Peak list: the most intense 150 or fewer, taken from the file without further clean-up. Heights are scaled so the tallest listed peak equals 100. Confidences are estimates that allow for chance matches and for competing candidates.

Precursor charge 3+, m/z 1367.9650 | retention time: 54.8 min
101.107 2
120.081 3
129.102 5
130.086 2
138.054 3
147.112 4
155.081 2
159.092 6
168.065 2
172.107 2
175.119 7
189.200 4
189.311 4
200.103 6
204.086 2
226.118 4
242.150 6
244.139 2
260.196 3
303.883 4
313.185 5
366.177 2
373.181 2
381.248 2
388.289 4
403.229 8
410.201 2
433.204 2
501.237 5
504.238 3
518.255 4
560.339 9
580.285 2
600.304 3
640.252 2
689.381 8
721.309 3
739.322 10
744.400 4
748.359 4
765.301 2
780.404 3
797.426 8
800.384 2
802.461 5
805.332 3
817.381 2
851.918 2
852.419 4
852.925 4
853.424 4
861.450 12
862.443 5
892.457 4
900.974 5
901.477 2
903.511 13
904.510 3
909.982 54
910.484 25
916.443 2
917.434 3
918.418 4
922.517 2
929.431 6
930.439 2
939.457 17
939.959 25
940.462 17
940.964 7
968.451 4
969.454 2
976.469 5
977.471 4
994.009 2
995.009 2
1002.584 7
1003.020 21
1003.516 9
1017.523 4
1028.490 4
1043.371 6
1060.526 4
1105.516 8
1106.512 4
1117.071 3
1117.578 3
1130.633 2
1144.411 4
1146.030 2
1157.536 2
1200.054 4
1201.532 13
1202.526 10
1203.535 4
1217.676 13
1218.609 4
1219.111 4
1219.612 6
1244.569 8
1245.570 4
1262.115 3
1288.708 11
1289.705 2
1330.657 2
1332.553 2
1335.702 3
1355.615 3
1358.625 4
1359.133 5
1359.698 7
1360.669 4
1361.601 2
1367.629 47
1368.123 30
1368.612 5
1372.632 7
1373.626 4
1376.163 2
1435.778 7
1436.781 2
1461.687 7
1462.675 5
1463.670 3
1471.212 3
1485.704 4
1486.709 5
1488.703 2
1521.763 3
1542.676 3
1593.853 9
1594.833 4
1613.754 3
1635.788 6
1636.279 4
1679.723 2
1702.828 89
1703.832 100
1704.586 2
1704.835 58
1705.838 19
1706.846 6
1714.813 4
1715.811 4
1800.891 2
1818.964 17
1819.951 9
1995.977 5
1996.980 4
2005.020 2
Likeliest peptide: QAIDDDC[+57.0215]NQTGQM[+15.9949]TAGFLDWPQGTFASQVTLEGDKLK [high]
Precursor mass error: -0.0 ppm
Matched intensity: 29%
Backbone bonds with an ion: 22 of 36
Organism: Homo sapiens
Order not fixed by the main ion series: Q1-A2, D4-Q9, G11-F17, G23-T24, G33-D34
Annotated peaks: 147.11 = y1, 260.20 = y2, 388.29 = y3, 560.34 = y5, 689.38 = y6, 802.46 = y7, 903.51 = y8, 1002.58 = y9, 1130.63 = y10, 1217.68 = y11, 1288.71 = y12, 1435.78 = y13, 1593.85 = y15, 797.43 = y15++, 861.45 = y16++, 1818.96 = y17, 909.98 = y17++, 2005.02 = y18, 1003.02 = y18++, 1060.53 = y19++, 1117.07 = y20++, 1471.21 = y27++, 1521.76 = y28++, 200.10 = b2, 313.19 = b3, 129.10 = y1-H2O, 130.09 = y1-NH3, 900.97 = y17-H2O++, 994.01 = y18-H2O++, 410.20 = b4-H2O, 640.25 = b6-H2O, 1043.37 = b9-NH3, 1144.41 = b10-NH3, 172.11 = a2, 226.12 = int. PQ, 433.20 = int. GFLD, 101.11 = Imm-K, 120.08 = Imm-F, 159.09 = Imm-W, 901.48 = y17-H2O++ iso1, 904.51 = y8 iso1, 910.48 = y17++ iso1, 1003.52 = y18++ iso1, 1117.58 = y20++ iso1, 1289.71 = y12 iso1, 1436.78 = y13 iso1

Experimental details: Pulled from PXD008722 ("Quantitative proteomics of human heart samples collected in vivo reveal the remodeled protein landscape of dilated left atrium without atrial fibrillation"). The biological material was derived from Homo sapiens. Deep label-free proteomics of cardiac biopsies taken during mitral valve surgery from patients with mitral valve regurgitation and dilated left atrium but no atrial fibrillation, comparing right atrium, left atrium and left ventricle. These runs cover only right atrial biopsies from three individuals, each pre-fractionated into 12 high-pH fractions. Conditions of this sample: material: right atrium biopsy; clinical group: mitral valve regurgitation; fraction: 10. Digest: trypsin. Fragment spectra were generated by HCD and measured on Q Exactive.